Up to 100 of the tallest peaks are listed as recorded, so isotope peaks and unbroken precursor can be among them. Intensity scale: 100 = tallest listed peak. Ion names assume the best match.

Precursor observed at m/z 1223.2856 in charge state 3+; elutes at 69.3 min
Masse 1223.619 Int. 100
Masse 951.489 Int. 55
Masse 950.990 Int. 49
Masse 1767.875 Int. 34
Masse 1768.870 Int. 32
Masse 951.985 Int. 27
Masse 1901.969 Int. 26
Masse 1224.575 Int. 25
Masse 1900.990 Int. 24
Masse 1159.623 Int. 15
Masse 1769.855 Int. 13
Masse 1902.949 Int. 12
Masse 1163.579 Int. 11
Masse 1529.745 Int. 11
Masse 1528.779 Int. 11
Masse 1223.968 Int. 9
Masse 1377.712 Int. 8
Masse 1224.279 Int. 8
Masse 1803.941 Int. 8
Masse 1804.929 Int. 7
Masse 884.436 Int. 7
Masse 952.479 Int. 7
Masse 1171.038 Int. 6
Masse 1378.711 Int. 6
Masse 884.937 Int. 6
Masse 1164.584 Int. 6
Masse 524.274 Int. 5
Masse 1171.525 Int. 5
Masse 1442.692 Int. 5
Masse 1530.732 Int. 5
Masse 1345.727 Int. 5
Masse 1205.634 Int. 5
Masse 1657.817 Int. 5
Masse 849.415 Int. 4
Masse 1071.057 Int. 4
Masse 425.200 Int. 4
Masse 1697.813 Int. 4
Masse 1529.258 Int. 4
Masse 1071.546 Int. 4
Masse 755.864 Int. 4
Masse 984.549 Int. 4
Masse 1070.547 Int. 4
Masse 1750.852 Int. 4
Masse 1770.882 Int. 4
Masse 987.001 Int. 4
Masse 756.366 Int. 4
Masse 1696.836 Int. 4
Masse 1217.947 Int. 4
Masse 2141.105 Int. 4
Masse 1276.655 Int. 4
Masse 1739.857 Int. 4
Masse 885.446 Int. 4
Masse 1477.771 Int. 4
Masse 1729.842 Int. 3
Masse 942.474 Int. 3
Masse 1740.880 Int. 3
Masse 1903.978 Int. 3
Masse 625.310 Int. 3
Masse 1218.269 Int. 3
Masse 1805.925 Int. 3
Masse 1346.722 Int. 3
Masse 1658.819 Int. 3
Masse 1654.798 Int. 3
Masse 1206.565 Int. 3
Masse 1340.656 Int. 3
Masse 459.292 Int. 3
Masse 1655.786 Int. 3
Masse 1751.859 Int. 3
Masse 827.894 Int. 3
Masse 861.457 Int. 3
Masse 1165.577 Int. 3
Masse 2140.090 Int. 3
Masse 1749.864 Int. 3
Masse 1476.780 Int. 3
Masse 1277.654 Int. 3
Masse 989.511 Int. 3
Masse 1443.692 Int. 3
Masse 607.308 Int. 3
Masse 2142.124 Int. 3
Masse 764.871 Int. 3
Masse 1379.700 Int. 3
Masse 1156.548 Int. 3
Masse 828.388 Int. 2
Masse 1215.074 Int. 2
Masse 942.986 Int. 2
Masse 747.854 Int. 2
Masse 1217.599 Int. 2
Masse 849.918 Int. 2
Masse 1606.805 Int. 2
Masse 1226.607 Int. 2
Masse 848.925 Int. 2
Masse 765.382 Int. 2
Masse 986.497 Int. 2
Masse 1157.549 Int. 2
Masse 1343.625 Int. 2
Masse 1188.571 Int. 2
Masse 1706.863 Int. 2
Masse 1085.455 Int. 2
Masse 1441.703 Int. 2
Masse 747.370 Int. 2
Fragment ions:
- 459.292: y4
- 861.457: y8
- 989.511: y9
- 1163.579: y10
- 1276.655: y11
- 1377.712: y12
- 1476.780: y13
- 1706.863: y15
- 1803.941: y16
- 1900.990: y17
- 950.990: y17++
- 986.497: y18++
- 2140.090: y20
- 1070.547: y20++
- 1528.779: y29++
- 1226.607: b12
- 1340.656: b13
- 1441.703: b14
- 764.871: b15++
- 1696.836: b17
- 848.925: b17++
- 1767.875: b18
- 884.436: b18++
- 942.474: y17-NH3++
- 755.864: b15-H2O++
- 1749.864: b18-H2O
- 1750.852: b18-NH3
- 1217.599: precursor-NH3+++
- 425.200: int. PPTE
- 524.274: int. PPTEV
- 756.366: b15-H2O++ 13C
- 884.937: b18++ 13C
- 951.489: y17++ 13C
- 951.985: y17++ 13C2
- 952.479: y17++ 13C3
- 987.001: y18++ 13C
- 1071.057: y20++ 13C
- 1164.584: y10 13C
- 1277.654: y11 13C
- 1378.711: y12 13C
- 1477.771: y13 13C
- 1751.859: b18-NH3 13C
- 1768.870: b18 13C
- 2141.105: y20 13C
- 2142.124: y20 13C2
Peptide: LPSNSLGFTATHNTSPAAPPTEVTIC[+71.0371]QSSEVSKPK
Match confidence: 0.99
Other possibilities: none close
Molecular formula: C158H255N43O55S
Calculated mass: 3666.8199 Da
Precursor error: +4.1 ppm
Matched intensity: 51%
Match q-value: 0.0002
Protein's organism: Homo sapiens

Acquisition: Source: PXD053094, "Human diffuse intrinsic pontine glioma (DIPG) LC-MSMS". Taxon: Homo sapiens. Experimental condition: material: anti-Flag immunoprecipitate from whole-cell lysate; extract: Flag affinity pull-down, SDS-PAGE gel bands. Digestion protease: trypsin. Fragmentation: HCD; instrument: Q Exactive HF.